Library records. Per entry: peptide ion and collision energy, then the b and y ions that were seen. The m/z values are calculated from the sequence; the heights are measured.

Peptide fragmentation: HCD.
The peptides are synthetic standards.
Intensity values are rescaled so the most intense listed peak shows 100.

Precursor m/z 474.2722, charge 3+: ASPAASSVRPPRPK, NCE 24
159.076	14.3 <b2>
512.307	7.1 <y9^2+>
547.825	21.4 <y10^2+>
583.344	21.4 <y11^2+>
631.870	100.0 <y12^2+>

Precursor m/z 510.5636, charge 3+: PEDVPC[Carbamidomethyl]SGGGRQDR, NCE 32
175.119	12.0 <y1>
227.103	14.0 <b2>
342.130	28.0 <b3>
416.705	2.0 <y8^2+>
441.198	6.0 <b4>
496.720	3.0 <y9^2+>
545.246	100.0 <y10^2+>
594.781	40.0 <y11^2+>
652.294	61.0 <y12^2+>
716.815	52.0 <y13^2+>

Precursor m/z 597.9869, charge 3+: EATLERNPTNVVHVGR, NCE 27
175.119	17.7 <y1>
201.087	23.5 <b2>
232.140	11.8 <y2>
234.638	29.4 <y4^2+>
284.172	23.5 <y5^2+>
302.135	11.8 <b3>
331.209	23.5 <y3>
333.706	11.8 <y6^2+>
390.727	11.8 <y7^2+>
468.268	100.0 <y4>
489.778	11.8 <y9^2+>
506.757	11.8 <b9^2+>
563.778	17.7 <b10^2+>
567.336	82.4 <y5>
613.312	29.4 <b11^2+>
624.850	17.7 <y11^2+>
666.405	23.5 <y6>
689.371	52.9 <y12^2+>
731.376	5.9 <b13^2+>
745.913	58.8 <y13^2+>
780.448	70.6 <y7>
796.437	100.0 <y14^2+>
814.405	17.7 <b7>
831.955	11.8 <y15^2+>
1126.549	11.8 <b10>
1225.617	11.8 <b11>

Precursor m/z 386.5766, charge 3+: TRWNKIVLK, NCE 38
147.113	100.0 <y1>
258.156	46.0 <b2>
260.197	59.0 <y2>
359.265	22.0 <y3>
400.232	20.0 <b6^2+>
444.235	12.0 <b3>
472.349	9.0 <y4>
558.278	32.0 <b4>
686.373	61.0 <b5>
799.457	7.0 <b6>

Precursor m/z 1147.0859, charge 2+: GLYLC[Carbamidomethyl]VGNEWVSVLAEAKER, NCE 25
175.119	30.0 <y1>
304.162	14.0 <y2>
334.176	46.0 <b3>
447.260	34.0 <b4>
503.294	38.0 <y4>
607.291	30.0 <b5>
632.336	16.0 <y5>
703.373	32.0 <y6>
706.359	36.0 <b6>
763.381	18.0 <b7>
794.410	12.0 <y14^2+>
816.457	58.0 <y7>
923.959	38.0 <y16^2+>
980.501	72.0 <y17^2+>
1002.558	70.0 <y9>
1062.033	34.0 <y18^2+>
1101.626	56.0 <y10>
1192.546	22.0 <b10>
1287.706	42.0 <y11>
1291.614	22.0 <b11>
1530.791	20.0 <y13>
1587.812	100.0 <y14>
1686.881	16.0 <y15>
1846.912	30.0 <y16>

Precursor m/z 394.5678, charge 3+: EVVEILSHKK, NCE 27
147.113	14.3 <y1>
229.118	62.4 <b2>
250.153	15.6 <y4^2+>
275.208	11.7 <y2>
306.695	23.4 <y5^2+>
328.187	1.3 <b3>
363.237	48.0 <y6^2+>
412.267	13.0 <y3>
427.758	75.3 <y7^2+>
457.229	10.4 <b4>
477.293	100.0 <y8^2+>
499.299	54.5 <y4>
526.827	2.6 <y9^2+>
570.313	10.4 <b5>
612.383	59.7 <y5>
683.397	11.7 <b6>
725.467	46.8 <y6>
854.509	15.6 <y7>

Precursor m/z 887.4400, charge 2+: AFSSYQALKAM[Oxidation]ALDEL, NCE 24
132.102	10.5 <y1>
219.113	68.4 <b2>
261.145	31.6 <y2>
306.145	34.2 <b3>
376.171	68.4 <y3>
393.177	13.2 <b4>
489.255	29.0 <y4>
498.761	2.6 <b9^2+>
534.280	13.2 <b10^2+>
556.240	29.0 <b5>
560.293	39.5 <y5>
607.797	26.3 <b11^2+>
609.824	2.6 <y11^2+>
643.316	63.1 <b12^2+>
684.299	39.5 <b6>
691.355	7.9 <y12^2+>
699.858	29.0 <b13^2+>
707.328	18.4 <y6>
734.871	2.6 <y13^2+>
755.336	63.1 <b7>
757.371	94.7 <b14^2+>
778.365	31.6 <y7>
821.893	68.4 <b15^2+>
868.420	76.3 <b8>
906.460	100.0 <y8>
996.515	26.3 <b9>
1019.544	71.0 <y9>
1067.552	42.1 <b10>
1090.581	92.1 <y10>
1214.587	60.5 <b11>
1218.640	52.6 <y11>
1285.625	52.6 <b12>
1381.703	31.6 <y12>
1398.709	57.9 <b13>
1468.735	13.2 <y13>
1513.736	36.8 <b14>
1555.767	15.8 <y14>

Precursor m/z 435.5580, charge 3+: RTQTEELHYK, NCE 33
147.113	100.0 <y1>
193.611	11.0 <b3^2+>
258.156	38.0 <b2>
280.663	17.0 <y4^2+>
310.176	50.0 <y2>
386.215	68.0 <b3>
447.235	43.0 <y3>
487.262	42.0 <b4>
560.319	40.0 <y4>
616.305	27.0 <b5>
689.362	43.0 <y5>
745.348	43.0 <b6>
818.404	24.0 <y6>
858.432	17.0 <b7>

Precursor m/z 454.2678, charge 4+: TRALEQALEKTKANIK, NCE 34
147.113	30.0 <y1>
165.100	3.0 <b3^2+>
221.642	2.0 <b4^2+>
258.156	27.0 <b2>
260.197	12.0 <y2>
286.164	17.0 <b5^2+>
329.193	72.0 <b3>
337.713	3.0 <y6^2+>
348.885	6.0 <y9^3+>
350.193	6.0 <b6^2+>
372.564	3.0 <y10^3+>
374.240	9.0 <y3>
385.711	3.0 <b7^2+>
401.761	25.0 <y7^2+>
442.277	100.0 <b4>
445.277	20.0 <y4>
466.282	27.0 <y8^2+>
522.824	39.0 <y9^2+>
558.343	45.0 <y10^2+>
571.320	63.0 <b5>
573.372	10.0 <y5>
622.372	6.0 <y11^2+>
674.420	22.0 <y6>
686.893	2.0 <y12^2+>
699.378	14.0 <b6>
743.435	1.0 <y13^2+>
770.416	6.0 <b7>
802.515	13.0 <y7>
931.557	9.0 <y8>
1044.641	2.0 <y9>

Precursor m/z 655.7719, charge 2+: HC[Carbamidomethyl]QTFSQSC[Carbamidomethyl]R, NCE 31
175.119	10.7 <y1>
298.097	80.4 <b2>
335.150	3.6 <y2>
422.182	10.7 <y3>
426.155	3.6 <b3>
527.203	8.9 <b4>
550.240	5.4 <y4>
587.242	10.7 <y9^2+>
637.272	23.2 <y5>
674.271	5.4 <b5>
784.341	25.0 <y6>
885.388	48.2 <y7>
1013.447	100.0 <y8>
1173.478	94.6 <y9>

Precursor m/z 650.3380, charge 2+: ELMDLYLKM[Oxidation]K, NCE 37
147.113	21.0 <y1>
243.134	100.0 <b2>
294.148	81.0 <y2>
349.699	6.0 <y5^2+>
374.174	4.0 <b3>
406.241	11.0 <y6^2+>
422.243	63.0 <y3>
463.754	7.0 <y7^2+>
489.201	13.0 <b4>
503.768	2.0 <b8^2+>
529.275	16.0 <y8^2+>
535.327	50.0 <y4>
585.817	2.0 <y9^2+>
602.285	3.0 <b5>
698.391	54.0 <y5>
765.349	3.0 <b6>
811.475	25.0 <y6>
926.502	33.0 <y7>
1057.542	23.0 <y8>